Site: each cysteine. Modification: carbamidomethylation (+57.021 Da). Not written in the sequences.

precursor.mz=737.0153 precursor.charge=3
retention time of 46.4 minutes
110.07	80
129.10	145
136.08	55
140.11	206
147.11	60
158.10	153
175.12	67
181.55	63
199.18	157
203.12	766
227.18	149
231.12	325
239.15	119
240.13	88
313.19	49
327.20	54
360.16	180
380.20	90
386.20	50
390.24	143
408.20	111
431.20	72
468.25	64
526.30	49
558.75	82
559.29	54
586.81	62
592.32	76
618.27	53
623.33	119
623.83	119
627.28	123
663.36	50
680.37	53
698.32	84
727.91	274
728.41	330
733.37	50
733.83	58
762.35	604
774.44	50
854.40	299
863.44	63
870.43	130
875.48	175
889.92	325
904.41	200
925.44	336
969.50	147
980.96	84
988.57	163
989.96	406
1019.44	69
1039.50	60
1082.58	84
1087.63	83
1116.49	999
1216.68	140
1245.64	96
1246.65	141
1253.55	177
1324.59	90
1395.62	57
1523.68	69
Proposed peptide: MVEAAK(prop)GAAAHPDSEEQQQR
Assignment confidence: fairly high, 90%
Alternatives: nothing close
Modifications: propionylation on K6 | Chemical formula: C90H145N29O34S | Theoretical neutral mass: 2208.0229 Da | Backbone bonds with an ion: 15 of 19 | Protein match: Talin-1 (TLN1, Q9Y490) | Protein's organism: Homo sapiens | Order not fixed by the main ion series: S14-E16
Annotation:
110.07: imm H
175.12: y1
203.12: a2
231.12: b2
313.19: internal-AK(prop)G
327.20: internal-AAK(prop)
360.16: b3
431.20: b4
558.75: y9++
559.29: y4
618.27: y10-H2O++
627.28: y10++
698.32: y12++
733.83: y13++
762.35: y14++
854.40: y15++
889.92: y16++
904.41: y7
925.44: y17++
980.96: y18-H2O++
989.96: y18++
1019.44: y8
1039.50: y19++
1116.49: y9
1253.55: y10
1324.59: y11
1395.62: y12
1523.68: y14

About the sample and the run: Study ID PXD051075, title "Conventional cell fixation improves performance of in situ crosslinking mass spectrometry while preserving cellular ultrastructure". The study covers Escherichia coli and Homo sapiens. Experimental condition: strain: A549; material: cells; treatment: no fixation; dose: 1 mM labeling reagent; time: 30 min labeling; medium: Ham's F-12K with 10% FBS. The digestion used trypsin. Instrument: Orbitrap Eclipse; fragmentation: HCD.